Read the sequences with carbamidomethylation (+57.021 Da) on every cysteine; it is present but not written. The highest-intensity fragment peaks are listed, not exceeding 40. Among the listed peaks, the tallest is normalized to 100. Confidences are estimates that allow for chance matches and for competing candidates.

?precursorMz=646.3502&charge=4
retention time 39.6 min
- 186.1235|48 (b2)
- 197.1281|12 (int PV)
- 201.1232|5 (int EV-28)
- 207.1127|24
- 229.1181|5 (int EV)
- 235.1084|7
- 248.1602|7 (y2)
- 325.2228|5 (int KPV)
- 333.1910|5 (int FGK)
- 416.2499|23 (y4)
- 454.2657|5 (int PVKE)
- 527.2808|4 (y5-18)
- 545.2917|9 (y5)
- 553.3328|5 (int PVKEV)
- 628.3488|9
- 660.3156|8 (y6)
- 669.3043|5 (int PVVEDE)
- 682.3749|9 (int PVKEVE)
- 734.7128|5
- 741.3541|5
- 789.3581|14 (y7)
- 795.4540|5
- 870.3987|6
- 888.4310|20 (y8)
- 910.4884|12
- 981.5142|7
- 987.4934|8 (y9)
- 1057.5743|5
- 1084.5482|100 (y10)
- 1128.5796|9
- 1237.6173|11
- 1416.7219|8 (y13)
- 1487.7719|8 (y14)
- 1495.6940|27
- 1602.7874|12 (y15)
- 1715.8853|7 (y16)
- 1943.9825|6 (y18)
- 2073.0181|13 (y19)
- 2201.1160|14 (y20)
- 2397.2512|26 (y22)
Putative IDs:
  GKPVKEVELDAFGKPVVEDEPATK (0.99)
Modifications: none
Chemical formula: C116H188N28O38
Precursor error: +3.0 ppm
Cleavages seen: 16 of 23
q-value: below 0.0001
Taxon: Sordaria macrospora

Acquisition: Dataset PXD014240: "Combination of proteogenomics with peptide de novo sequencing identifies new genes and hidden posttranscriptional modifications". Organism of origin: Sordaria macrospora. Experimental condition: strain: R19027 (wild type); genotype: wild type; genome: PRJNA391581; material: mycelium; time: 7 days; medium: BMM liquid medium; method: trypsin digestion, pH 8. The protease used was trypsin.